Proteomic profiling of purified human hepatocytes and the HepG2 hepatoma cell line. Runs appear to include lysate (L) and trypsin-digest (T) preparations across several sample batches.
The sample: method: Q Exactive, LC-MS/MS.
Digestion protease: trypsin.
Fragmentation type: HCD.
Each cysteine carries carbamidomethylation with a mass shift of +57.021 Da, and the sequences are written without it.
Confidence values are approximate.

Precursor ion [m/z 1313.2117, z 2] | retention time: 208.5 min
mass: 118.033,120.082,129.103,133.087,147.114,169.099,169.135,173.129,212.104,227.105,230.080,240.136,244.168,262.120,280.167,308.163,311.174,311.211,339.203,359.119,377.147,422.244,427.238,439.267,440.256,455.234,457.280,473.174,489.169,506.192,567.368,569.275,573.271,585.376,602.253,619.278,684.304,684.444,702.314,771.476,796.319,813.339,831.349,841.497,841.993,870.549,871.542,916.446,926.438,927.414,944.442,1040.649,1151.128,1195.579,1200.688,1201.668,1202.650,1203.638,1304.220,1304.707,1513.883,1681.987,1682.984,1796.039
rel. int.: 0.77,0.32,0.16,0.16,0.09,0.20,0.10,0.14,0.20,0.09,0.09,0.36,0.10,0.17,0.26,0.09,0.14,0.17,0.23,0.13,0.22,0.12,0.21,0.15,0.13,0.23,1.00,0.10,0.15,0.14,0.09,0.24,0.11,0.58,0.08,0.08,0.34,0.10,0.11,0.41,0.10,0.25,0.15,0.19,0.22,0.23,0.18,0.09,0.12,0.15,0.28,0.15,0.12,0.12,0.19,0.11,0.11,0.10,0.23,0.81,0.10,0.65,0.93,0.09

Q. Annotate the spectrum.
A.
147.114: y1 +K
457.280: y4 +PNV
585.376: y5 +K
684.444: y6 +V
771.476: y7 +S
870.549: y8 +V
1040.649: y10 +GI
1200.688: y11 +C
1513.883: y14 +SIL
1681.987: y16 +PA
841.497: y16^2
227.105: b2 +EP
702.314: b6
831.349: b7 +E
944.442: b8 +L
129.103: y1-H2O
439.267: y4-H2O
440.256: y4-NH3
308.163: b3-H2O
455.234: b4-H2O
569.275: b5-H2O
684.304: b6-H2O
813.339: b7-H2O
926.438: b8-H2O
927.414: b8-NH3
916.446: a8
1304.220: prec-H2O^2
1304.707: prec-NH3^2
169.099: internal PA
212.104: internal PN
230.080: internal ND
262.120: internal FN
311.174: internal PNV
377.147: internal FND
506.192: internal FNDE
573.271: internal PVFND
120.082: immonium F
841.993: y16^2 isotope
1682.984: y16 isotope

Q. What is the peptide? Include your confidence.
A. EPVFNDELPASILCGIVSVKPNVK (prob. 99%)

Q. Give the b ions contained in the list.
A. b2, b6, b7 and b8.

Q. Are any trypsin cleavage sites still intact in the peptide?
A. Zero missed sites.

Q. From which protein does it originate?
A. Flavin-containing monooxygenase 3 (FMO3, P31513), residues 281 to 304.

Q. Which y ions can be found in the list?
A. y1, y4, y5, y6, y7, y8, y10, y11, y14 and y16.